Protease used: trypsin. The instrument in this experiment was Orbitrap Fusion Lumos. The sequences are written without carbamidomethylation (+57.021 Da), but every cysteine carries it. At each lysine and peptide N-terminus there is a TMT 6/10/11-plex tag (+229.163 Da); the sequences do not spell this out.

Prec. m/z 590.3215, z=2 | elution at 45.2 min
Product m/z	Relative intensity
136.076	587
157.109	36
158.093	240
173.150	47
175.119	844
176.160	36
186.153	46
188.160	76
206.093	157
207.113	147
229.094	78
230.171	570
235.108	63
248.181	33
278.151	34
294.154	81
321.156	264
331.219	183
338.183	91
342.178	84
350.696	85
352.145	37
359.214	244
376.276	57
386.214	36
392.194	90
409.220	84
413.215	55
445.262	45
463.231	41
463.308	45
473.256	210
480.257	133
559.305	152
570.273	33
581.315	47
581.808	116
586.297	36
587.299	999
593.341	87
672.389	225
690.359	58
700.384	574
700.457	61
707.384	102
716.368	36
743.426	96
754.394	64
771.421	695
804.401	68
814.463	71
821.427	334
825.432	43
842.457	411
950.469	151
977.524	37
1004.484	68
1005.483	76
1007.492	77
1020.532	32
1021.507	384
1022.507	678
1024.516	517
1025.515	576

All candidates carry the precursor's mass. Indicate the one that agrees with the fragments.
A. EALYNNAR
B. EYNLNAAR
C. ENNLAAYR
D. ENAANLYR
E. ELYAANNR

Choose C, ENNLAAYR. b and y ions matched to peaks: 3 for A, 3 for B, 13 for C, 7 for D and 3 for E.

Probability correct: 0.99
Peak labels: imm(Y) at 136.076, y1-H2O at 157.109, y1-NH3 at 158.093, y1 at 175.119, int. AY-CO at 207.113, int. NN at 229.094, cleaved tag at 230.171, int. AY at 235.108, y2-NH3 at 321.156, a1 at 331.219, y2 at 338.183, int. NNL at 342.178, b1 at 359.214, y3-NH3 at 392.194, y3 at 409.220, int. NNLA at 413.215, a2 at 445.262, y4-NH3 at 463.231, b2 at 473.256, y4 at 480.257, a3 at 559.305, b3-NH3 at 570.273, precursor-H2O²⁺ at 581.315, precursor-NH3²⁺ at 581.808, b3 at 587.299, y5 at 593.341, a4 at 672.389, y6-NH3 at 690.359, b4 at 700.384, y6 at 707.384, a5 at 743.426, b5-NH3 at 754.394, b5 at 771.421, y7-NH3 at 804.401, a6 at 814.463, y7 at 821.427, b6-NH3 at 825.432, b6 at 842.457